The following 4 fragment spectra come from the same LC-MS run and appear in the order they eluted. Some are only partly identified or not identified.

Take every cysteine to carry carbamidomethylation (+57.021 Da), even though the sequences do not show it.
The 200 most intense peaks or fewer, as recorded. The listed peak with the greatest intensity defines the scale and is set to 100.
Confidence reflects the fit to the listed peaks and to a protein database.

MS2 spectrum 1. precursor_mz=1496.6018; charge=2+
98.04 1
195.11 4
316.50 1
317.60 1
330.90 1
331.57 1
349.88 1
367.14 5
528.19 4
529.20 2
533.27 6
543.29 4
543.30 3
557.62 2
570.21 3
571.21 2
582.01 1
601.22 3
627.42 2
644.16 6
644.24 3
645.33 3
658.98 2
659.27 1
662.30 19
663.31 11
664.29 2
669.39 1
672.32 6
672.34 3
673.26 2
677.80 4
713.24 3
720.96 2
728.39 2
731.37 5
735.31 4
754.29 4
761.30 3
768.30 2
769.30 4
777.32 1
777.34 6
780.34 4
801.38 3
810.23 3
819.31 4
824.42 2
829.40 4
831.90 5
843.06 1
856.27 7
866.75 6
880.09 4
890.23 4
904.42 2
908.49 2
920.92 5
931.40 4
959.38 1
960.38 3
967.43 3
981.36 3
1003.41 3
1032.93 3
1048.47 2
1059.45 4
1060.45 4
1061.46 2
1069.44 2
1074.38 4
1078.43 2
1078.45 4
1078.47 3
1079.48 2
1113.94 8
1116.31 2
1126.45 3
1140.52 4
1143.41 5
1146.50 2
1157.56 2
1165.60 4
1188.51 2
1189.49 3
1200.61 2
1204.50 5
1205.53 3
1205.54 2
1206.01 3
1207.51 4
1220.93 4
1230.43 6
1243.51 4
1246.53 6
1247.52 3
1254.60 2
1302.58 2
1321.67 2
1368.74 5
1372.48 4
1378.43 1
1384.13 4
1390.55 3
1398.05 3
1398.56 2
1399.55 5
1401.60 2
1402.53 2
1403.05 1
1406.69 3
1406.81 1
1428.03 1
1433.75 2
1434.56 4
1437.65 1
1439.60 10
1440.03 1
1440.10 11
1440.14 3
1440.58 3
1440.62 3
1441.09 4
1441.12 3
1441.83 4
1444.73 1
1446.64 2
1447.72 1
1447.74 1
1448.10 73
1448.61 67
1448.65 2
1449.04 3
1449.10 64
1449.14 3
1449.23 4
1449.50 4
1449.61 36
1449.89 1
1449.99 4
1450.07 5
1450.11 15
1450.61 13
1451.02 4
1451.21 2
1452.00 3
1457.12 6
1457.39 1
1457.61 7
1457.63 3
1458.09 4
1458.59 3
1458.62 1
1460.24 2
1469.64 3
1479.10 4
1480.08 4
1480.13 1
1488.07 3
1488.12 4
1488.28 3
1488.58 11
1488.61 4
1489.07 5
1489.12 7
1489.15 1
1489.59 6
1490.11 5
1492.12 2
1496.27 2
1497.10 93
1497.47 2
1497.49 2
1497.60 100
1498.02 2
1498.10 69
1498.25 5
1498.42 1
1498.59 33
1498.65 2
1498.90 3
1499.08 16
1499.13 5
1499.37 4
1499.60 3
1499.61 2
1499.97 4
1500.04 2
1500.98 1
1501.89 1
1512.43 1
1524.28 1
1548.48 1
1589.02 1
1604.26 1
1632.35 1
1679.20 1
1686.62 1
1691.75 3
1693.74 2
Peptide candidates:
1. KREEEEEEEGSIMNGS(+79.97)TAEDEEQTR	0.60
2. KREEEEEEEGS(+79.97)IMNGSTAEDEEQTR	0.20
3. KREEEEEEEGSIMNGST(+79.97)AEDEEQTR	0.10
The peaks do not settle the modification site.
Protein's organism: Homo sapiens
Fragment matches, taking the likeliest candidate: {"662.30": "y5", "533.27": "y4", "777.34": "y6", "1204.50": "y11-H3PO4", "780.34": "b13-NH3²⁺", "543.29": "b4", "1060.45": "y9-H2O", "1059.45": "b8", "1078.47": "y9", "801.38": "b6", "672.34": "b5", "1488.07": "precursor-NH3²⁺", "960.38": "y8-NH3", "1188.51": "b9", "1061.46": "y9-H2O M+1", "1079.48": "y9 M+1"}

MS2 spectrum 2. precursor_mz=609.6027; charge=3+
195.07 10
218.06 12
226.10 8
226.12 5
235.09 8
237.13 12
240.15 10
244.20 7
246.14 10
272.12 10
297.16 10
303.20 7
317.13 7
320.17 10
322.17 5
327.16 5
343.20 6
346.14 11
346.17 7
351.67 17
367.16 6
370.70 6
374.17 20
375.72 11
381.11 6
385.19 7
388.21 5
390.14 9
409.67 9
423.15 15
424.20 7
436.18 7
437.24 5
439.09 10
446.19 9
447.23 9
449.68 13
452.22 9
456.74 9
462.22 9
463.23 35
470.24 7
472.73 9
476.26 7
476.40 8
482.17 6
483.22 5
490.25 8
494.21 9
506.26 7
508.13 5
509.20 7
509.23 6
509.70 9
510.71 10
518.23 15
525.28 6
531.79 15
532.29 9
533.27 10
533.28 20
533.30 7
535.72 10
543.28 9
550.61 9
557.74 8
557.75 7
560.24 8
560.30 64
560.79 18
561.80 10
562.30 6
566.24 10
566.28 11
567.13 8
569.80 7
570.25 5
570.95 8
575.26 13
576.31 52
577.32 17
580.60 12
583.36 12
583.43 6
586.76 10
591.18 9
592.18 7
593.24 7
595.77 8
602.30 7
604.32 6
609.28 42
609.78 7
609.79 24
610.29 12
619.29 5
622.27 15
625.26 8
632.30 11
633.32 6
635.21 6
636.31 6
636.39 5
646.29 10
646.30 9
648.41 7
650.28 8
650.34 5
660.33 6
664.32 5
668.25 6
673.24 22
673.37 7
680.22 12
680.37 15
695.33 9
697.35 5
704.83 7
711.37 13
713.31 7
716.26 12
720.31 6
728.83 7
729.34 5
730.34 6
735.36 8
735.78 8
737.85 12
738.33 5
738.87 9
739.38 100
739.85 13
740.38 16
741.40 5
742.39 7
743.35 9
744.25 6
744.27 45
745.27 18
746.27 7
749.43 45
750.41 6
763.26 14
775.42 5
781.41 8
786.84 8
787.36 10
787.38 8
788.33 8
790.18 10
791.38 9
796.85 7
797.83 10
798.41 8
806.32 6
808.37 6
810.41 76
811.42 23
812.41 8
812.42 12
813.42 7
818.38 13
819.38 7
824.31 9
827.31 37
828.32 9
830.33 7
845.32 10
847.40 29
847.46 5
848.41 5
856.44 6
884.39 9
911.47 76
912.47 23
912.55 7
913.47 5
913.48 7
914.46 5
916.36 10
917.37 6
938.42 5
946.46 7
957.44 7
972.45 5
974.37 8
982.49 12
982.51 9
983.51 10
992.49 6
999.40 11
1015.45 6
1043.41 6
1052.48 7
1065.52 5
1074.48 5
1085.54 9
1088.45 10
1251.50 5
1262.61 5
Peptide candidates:
1. HVPDS(+79.97)GATATAYLCGVK	0.99
Residues the ladder does not order: H1-V2, P3-G6, G15-K17
Fragment matches: {"739.38": "y6", "911.47": "y8", "810.41": "y7", "576.31": "y5", "744.27": "b7", "827.31": "b8-H2O", "463.23": "y4", "912.47": "y8 M+1", "811.42": "y7 M+1", "673.24": "b6", "533.28": "y10-H2O²⁺", "374.17": "b8-H3PO4²⁺", "745.27": "b7 M+1", "577.32": "y5 M+1", "740.38": "y6 M+1", "518.23": "b5-H3PO4", "449.68": "b9-H2O²⁺", "575.26": "b6-H3PO4", "818.38": "b9-H3PO4", "218.06": "internal CG", "237.13": "b2", "812.42": "y7 M+2", "999.40": "b10-H2O", "535.72": "b11-H2O²⁺", "845.32": "b8", "1088.45": "b11", "983.51": "y9 M+1", "916.36": "b9", "494.21": "internal YLCG", "447.23": "y8-H2O²⁺", "982.51": "y9", "646.30": "b7-H3PO4", "828.32": "b8-H2O M+1", "786.84": "y15-H2O²⁺", "303.20": "y3", "317.13": "internal CGV", "509.20": "b10²⁺", "813.42": "y7 M+3", "819.38": "b9-H3PO4 M+1", "746.27": "b7 M+2", "917.37": "b9 M+1", "913.47": "y8 M+2", "1065.52": "y10-H2O", "1251.50": "b12"}

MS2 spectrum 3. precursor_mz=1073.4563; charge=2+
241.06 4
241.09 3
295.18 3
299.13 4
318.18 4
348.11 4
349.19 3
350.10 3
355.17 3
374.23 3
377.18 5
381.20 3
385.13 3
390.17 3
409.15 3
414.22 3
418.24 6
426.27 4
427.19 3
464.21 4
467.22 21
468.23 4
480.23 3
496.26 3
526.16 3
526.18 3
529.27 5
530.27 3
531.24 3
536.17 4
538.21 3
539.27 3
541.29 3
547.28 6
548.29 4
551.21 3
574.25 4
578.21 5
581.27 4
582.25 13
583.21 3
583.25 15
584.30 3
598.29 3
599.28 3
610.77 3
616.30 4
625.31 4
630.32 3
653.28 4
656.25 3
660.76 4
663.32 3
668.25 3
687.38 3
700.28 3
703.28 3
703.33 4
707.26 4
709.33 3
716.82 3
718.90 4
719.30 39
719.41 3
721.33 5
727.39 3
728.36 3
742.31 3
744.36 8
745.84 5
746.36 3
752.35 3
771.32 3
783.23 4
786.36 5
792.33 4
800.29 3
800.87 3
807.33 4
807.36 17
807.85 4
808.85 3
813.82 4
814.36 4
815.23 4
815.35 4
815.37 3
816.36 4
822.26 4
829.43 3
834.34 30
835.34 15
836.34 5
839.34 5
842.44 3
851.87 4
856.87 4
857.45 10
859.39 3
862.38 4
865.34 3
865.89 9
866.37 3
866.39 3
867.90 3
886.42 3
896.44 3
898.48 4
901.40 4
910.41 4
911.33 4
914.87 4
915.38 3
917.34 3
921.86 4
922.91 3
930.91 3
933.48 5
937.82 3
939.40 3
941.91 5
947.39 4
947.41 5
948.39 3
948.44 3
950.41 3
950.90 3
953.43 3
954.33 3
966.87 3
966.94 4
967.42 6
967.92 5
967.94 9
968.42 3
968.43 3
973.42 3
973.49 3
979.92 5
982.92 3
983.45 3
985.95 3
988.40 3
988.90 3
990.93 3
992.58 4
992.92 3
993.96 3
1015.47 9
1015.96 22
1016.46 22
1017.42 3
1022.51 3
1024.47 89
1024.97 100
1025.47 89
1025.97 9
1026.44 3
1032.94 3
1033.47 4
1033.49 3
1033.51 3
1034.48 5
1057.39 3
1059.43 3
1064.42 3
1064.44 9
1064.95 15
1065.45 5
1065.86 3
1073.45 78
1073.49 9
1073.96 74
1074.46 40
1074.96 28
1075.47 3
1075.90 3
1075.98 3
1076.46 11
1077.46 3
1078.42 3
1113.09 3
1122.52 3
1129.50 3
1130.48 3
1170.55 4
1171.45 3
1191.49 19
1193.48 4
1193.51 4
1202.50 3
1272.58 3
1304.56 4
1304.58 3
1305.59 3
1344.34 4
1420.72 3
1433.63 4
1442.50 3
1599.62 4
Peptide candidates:
1. LGFTQS(+79.97)QIDEIDHDYER	0.99
Protein's organism: Homo sapiens | Residues the ladder does not order: L1-G2, T4-Q5, Y15-R17
Fragment matches: {"1024.97": "precursor-H3PO4²⁺ M+1", "1025.47": "precursor-H3PO4²⁺ M+2", "1024.47": "precursor-H3PO4²⁺", "1073.45": "precursor²⁺", "1073.96": "precursor²⁺ M+1", "1074.46": "precursor²⁺ M+2", "719.30": "y5", "834.34": "y6", "1074.96": "precursor²⁺ M+3", "467.22": "y3", "1191.49": "y9", "1064.95": "precursor-NH3²⁺", "835.34": "y6 M+1", "582.25": "y4", "1076.46": "y8", "857.45": "b8-H3PO4", "865.89": "y14-H3PO4²⁺", "1064.44": "precursor-H2O²⁺", "1025.97": "precursor-H3PO4²⁺ M+3", "967.94": "y16-H3PO4²⁺", "744.36": "b7-H3PO4", "547.28": "b5", "377.18": "internal FTQ", "1065.45": "precursor-NH3²⁺ M+1", "947.41": "y7", "529.27": "b5-H2O", "815.35": "y13-H3PO4²⁺", "1599.62": "y12", "468.23": "y3 M+1", "548.29": "b5 M+1", "616.30": "b6-H3PO4", "1304.56": "y10", "318.18": "b3", "914.87": "y14²⁺", "409.15": "internal S(+79.97)QI", "1077.46": "y8 M+1", "988.40": "y15²⁺", "1059.43": "y8-NH3", "939.40": "y15-H3PO4²⁺", "530.27": "b5-NH3", "716.82": "y11²⁺", "968.43": "y16-H3PO4²⁺ M+1"}

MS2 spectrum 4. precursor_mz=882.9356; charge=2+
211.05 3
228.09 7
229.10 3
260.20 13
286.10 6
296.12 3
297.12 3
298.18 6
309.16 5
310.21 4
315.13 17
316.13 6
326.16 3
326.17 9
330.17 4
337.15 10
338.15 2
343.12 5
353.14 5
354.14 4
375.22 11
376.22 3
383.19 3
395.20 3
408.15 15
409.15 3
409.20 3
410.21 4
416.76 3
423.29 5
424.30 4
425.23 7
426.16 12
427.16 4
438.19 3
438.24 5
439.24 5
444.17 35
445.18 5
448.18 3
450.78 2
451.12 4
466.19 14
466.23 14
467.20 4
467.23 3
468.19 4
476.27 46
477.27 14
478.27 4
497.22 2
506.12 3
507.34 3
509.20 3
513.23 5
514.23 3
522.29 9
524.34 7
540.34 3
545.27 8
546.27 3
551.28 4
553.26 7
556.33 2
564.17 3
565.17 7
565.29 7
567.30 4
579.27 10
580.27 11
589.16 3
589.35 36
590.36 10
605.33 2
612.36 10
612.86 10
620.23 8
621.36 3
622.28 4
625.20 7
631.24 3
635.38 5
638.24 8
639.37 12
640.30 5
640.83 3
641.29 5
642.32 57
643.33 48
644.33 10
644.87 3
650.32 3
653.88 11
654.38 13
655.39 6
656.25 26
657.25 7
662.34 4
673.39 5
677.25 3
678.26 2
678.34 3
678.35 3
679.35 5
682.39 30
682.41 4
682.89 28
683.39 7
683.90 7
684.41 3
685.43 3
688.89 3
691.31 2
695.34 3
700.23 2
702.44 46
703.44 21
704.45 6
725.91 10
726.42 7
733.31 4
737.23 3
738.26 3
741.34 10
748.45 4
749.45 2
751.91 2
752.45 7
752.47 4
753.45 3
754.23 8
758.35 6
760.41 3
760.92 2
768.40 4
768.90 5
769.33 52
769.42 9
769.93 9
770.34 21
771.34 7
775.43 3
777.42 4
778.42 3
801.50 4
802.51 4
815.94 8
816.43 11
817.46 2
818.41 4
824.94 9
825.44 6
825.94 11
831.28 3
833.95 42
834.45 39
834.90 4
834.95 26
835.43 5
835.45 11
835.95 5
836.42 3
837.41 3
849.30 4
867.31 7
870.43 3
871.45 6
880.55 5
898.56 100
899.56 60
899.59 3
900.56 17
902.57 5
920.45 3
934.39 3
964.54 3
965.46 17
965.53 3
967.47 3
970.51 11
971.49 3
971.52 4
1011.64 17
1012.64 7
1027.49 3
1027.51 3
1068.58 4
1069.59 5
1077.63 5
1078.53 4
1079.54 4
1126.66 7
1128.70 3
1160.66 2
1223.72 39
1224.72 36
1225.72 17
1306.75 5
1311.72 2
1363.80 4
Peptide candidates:
1. (+42.01)-SSSGT(+79.97)PDLPVLLTDLK	0.95
Protein's organism: Homo sapiens | Residues the ladder does not order: S2-T5, L15-K16
Fragment matches: {"898.56": "y8", "899.56": "y8 M+1", "769.33": "b8-H3PO4", "476.27": "y4", "702.44": "y6", "833.95": "precursor-H3PO4²⁺", "1223.72": "y11", "834.45": "precursor-H3PO4²⁺ M+1", "1224.72": "y11 M+1", "589.35": "y5", "444.17": "b5-H3PO4", "682.39": "y13-H3PO4²⁺", "682.89": "y13-H3PO4²⁺ M+1", "834.95": "precursor-H3PO4²⁺ M+2", "656.25": "b7-H3PO4", "703.44": "y6 M+1", "770.34": "b8-H3PO4 M+1", "1011.64": "y9", "965.46": "b10-H3PO4", "1225.72": "y11 M+2", "900.56": "y8 M+2", "477.27": "y4 M+1", "260.20": "y2", "654.38": "y12-H3PO4²⁺ M+1", "639.37": "internal PVLLTD", "653.88": "y12-H3PO4²⁺", "835.45": "precursor-H3PO4²⁺ M+3", "375.22": "y3", "725.91": "y14-H3PO4²⁺", "590.36": "y5 M+1", "612.36": "y11²⁺", "612.86": "y11²⁺ M+1", "769.93": "y15-H3PO4²⁺ M+1", "326.17": "internal PDL", "769.42": "y15-H3PO4²⁺", "522.29": "internal PDLPV", "754.23": "b7", "683.39": "y13-H3PO4²⁺ M+2", "1126.66": "y10", "771.34": "b8-H3PO4 M+2", "1012.64": "y9 M+1", "683.90": "y13-H3PO4²⁺ M+3", "524.34": "internal PVLLT", "657.25": "b7-H3PO4 M+1", "867.31": "b8", "704.45": "y6 M+2", "286.10": "b3-H2O", "880.55": "y8-H2O", "343.12": "b4-H2O", "1306.75": "y12-H3PO4", "330.17": "internal LTD", "1079.54": "b11-H3PO4 M+1", "849.30": "b8-H2O", "1078.53": "b11-H3PO4", "451.12": "internal GT(+79.97)PD", "818.41": "y15²⁺", "310.21": "internal LPV", "802.51": "y7 M+1", "478.27": "y4 M+2", "801.50": "y7", "376.22": "y3 M+1"}

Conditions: Organism of origin: Homo sapiens. Proteogenomic study of adenocarcinoma of the esophagogastric junction (AEG), profiling the proteome and phosphoproteome of tumor tissues and paired normal adjacent tissues from 103 untreated patients. Tumor versus normal differences and proteomic subtypes of tumors were examined. Digestion enzyme: trypsin. Acquisition instrument: autoflex.